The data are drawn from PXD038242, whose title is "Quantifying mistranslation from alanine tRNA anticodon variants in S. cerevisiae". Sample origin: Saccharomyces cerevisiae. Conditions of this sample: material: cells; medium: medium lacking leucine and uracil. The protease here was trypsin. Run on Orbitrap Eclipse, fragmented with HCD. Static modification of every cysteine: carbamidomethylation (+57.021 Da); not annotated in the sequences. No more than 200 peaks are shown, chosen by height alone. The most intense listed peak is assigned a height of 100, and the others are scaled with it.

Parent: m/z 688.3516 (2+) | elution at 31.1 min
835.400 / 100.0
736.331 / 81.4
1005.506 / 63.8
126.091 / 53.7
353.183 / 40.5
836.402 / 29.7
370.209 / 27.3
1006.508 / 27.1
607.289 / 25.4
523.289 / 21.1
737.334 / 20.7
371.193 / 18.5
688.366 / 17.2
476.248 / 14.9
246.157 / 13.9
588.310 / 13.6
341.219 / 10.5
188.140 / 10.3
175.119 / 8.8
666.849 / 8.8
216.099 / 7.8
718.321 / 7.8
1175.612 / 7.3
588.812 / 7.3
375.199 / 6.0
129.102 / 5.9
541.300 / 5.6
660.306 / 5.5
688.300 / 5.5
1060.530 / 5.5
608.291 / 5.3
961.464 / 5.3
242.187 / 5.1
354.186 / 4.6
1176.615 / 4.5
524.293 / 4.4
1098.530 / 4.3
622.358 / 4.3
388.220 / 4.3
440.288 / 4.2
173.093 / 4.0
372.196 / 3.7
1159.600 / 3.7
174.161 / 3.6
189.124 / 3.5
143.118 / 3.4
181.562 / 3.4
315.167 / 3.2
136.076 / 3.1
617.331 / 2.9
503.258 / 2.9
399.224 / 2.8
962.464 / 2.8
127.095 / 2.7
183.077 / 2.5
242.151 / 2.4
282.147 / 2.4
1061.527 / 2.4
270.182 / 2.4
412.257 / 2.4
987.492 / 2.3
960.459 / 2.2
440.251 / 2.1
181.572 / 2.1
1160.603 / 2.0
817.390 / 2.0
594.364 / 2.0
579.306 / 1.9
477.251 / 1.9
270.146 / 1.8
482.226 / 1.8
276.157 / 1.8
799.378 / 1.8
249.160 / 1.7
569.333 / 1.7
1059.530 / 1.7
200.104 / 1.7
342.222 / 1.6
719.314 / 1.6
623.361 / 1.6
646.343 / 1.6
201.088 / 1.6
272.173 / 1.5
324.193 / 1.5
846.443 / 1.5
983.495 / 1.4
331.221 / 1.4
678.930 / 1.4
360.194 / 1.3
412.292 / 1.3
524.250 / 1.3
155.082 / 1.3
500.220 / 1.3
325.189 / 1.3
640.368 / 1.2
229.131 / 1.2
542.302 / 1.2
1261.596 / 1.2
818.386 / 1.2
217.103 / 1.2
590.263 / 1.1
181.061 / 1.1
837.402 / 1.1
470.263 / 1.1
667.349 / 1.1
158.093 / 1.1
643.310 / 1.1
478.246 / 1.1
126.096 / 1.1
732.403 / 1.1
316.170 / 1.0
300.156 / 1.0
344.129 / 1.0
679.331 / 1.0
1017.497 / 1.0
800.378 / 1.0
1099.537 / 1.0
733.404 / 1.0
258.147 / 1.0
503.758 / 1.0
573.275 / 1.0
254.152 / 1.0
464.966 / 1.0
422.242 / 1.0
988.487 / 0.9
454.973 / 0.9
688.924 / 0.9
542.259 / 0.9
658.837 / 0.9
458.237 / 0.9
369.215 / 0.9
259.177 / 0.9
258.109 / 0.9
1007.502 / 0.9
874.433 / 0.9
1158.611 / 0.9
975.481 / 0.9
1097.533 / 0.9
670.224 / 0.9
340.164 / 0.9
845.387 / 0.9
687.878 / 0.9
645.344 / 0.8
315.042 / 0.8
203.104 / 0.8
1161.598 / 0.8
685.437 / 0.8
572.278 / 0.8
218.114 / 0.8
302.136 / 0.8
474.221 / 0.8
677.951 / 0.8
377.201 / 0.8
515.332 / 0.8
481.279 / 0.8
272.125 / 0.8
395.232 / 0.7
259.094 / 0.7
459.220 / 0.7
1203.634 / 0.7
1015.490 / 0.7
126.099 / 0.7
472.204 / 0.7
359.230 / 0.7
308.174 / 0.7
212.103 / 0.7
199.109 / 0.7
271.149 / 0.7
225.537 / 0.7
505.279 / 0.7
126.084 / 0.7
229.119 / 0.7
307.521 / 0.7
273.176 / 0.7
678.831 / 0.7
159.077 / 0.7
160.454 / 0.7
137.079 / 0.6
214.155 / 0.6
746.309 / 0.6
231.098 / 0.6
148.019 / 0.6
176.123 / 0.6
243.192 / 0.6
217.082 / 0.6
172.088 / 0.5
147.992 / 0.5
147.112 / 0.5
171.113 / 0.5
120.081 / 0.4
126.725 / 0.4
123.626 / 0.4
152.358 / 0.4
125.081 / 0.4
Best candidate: EAK[Acetyl]K[Acetyl]VEMTEAR - 90%
Mods: acetylation on K3 and acetylation on K4
Calculated monoisotopic mass: 1374.6813 Da
Precursor mass error: +5.3 ppm
Bonds covered: 9 of 10
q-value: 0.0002
Taxon: Saccharomyces cerevisiae
Stretches of unproven order: E1-A2
Matched peaks:
y1 175.119
y2 246.157
y3 375.199
y4 476.248
y5 607.289
y6 736.331
y7 835.400
y8 1005.506
y8^2 503.258
y9 1175.612
y9^2 588.310
b2 201.088
b3 371.193
b4 541.300
b5 640.368
y1-NH3 158.093
y2-NH3 229.131
y4-H2O 458.237
y4-NH3 459.220
y5-NH3 590.263
y6-H2O 718.321
y7-H2O 817.390
y8-H2O 987.492
y9-H2O^2 579.306
b2-H2O 183.077
b3-H2O 353.183
b4-H2O 523.289
b5-H2O 622.358
b8-H2O 983.495
a2 173.093
internal TE-CO 203.104
internal AK[Acetyl]-CO 214.155
internal VE 229.119
internal TE 231.098
internal AK[Acetyl] 242.151
internal K[Acetyl]V-CO 242.187
internal K[Acetyl]V 270.182
internal TEA 302.136
internal K[Acetyl]K[Acetyl] 341.219
internal K[Acetyl]VE 399.224
internal AK[Acetyl]K[Acetyl] 412.257
internal K[Acetyl]K[Acetyl]V 440.288
internal K[Acetyl]K[Acetyl]VE 569.333
immonium K(ac)-NH3 126.091
immonium K(ac) 143.118
y1+i 176.123
internal K[Acetyl]V-CO+i 243.192
internal K[Acetyl]K[Acetyl]+i 342.222
b3-H2O+i 354.186
b3+i 372.196
y4+i 477.251
y8^2+i 503.758
b4-H2O+i 524.293
b4+i 542.302
y9^2+i 588.812
y5+i 608.291
b5-H2O+i 623.361
y6+i 737.334
y7+i 836.402
y7+2i 837.402
y8-H2O+i 988.487
y8+i 1006.508
y9+i 1176.615